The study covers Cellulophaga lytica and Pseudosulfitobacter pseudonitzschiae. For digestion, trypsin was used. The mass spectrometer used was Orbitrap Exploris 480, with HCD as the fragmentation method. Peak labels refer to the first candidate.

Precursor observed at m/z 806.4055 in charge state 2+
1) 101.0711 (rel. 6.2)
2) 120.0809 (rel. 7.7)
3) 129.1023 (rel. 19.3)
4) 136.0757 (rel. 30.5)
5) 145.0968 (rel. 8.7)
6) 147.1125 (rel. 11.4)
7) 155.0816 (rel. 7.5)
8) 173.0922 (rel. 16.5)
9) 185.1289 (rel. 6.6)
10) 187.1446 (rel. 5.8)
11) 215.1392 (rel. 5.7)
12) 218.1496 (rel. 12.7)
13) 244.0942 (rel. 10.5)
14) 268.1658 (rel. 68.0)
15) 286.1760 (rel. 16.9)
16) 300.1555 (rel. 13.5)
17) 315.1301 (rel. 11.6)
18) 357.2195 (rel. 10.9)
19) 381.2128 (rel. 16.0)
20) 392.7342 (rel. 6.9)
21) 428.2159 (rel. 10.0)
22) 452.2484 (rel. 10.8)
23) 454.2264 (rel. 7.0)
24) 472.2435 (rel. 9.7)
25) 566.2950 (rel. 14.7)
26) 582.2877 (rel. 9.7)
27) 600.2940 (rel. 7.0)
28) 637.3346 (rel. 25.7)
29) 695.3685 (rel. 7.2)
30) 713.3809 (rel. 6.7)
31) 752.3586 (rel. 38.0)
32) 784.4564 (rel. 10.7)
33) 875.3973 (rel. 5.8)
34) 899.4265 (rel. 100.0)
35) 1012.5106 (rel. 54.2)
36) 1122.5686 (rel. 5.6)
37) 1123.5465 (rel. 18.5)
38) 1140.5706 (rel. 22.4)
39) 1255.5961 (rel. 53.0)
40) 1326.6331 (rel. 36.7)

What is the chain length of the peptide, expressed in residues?
15 residues in total.

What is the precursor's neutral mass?
1610.796 Da = 2 × (m/z − 1.00728).

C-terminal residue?
Lysine (K)

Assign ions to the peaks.
* 101.0711 = Imm-Q
* 120.0809 = Imm-F
* 129.1023 = y1-H2O
* 136.0757 = Imm-Y
* 145.0968 = a2
* 147.1125 = y1
* 155.0816 = b2-H2O
* 173.0922 = b2
* 185.1289 = int(LA)
* 187.1446 = int(TL-CO)
* 215.1392 = int(TL)
* 218.1496 = y2
* 244.0942 = int(DQ)
* 268.1658 = b3-H2O
* 286.1760 = b3
* 300.1555 = int(LAD)
* 315.1301 = int(ADQ)
* 381.2128 = y3
* 428.2159 = int(LADQ)
* 452.2484 = y4
* 454.2264 = b5-H2O
* 472.2435 = b5
* 566.2950 = y5
* 582.2877 = b6-H2O
* 600.2940 = b6
* 637.3346 = y6
* 695.3685 = b7-H2O
* 713.3809 = b7
* 752.3586 = y7
* 899.4265 = y8
* 1012.5106 = y9
* 1122.5686 = y10-H2O
* 1123.5465 = y10-NH3
* 1140.5706 = y10
* 1255.5961 = y11
* 1326.6331 = y12

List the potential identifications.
{"ATLADQLFDANAYAK": "almost certain, 99%"}

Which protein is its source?
Carboxyl-terminal protease (Celly_1596, F0RA76, Cellulophaga lytica), residues 495 to 509.